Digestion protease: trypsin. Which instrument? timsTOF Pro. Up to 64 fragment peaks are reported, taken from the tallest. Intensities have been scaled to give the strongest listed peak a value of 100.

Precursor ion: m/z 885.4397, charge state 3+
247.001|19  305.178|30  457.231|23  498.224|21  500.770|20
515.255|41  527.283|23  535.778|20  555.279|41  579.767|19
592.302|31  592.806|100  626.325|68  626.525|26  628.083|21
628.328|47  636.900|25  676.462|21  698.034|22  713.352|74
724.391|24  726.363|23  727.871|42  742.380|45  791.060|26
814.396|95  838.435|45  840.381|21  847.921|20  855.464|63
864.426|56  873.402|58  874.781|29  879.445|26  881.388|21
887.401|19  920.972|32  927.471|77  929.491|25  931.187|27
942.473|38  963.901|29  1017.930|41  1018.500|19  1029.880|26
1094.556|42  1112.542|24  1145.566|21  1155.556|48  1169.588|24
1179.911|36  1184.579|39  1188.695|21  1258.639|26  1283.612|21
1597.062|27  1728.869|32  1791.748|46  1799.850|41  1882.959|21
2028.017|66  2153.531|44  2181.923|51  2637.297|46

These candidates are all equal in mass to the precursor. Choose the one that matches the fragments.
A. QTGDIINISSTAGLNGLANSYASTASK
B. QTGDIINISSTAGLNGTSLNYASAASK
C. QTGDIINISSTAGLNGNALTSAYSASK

C, that is, QTGDIINISSTAGLNGNALTSAYSASK. How many b and y ions does each candidate match? 12 for A, 11 for B and 16 for C.

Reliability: 90%
Peaks accounted for: 305.178 is y3; 498.224 is b5-NH3; 515.255 is b5; 555.279 is y5; 626.325 is y6; 628.328 is b6; 713.352 is y7; 742.380 is b7; 814.396 is y8; 838.435 is b8-NH3; 847.921 is y18-H2O++; 855.464 is b8; 879.445 is prec-H2O+++; 927.471 is y9; 942.473 is b9; 1094.556 is y11-H2O; 1112.542 is y11; 1169.588 is y12; 1184.579 is b12-NH3; 1258.639 is b13; 1283.612 is y13; 1799.850 is y19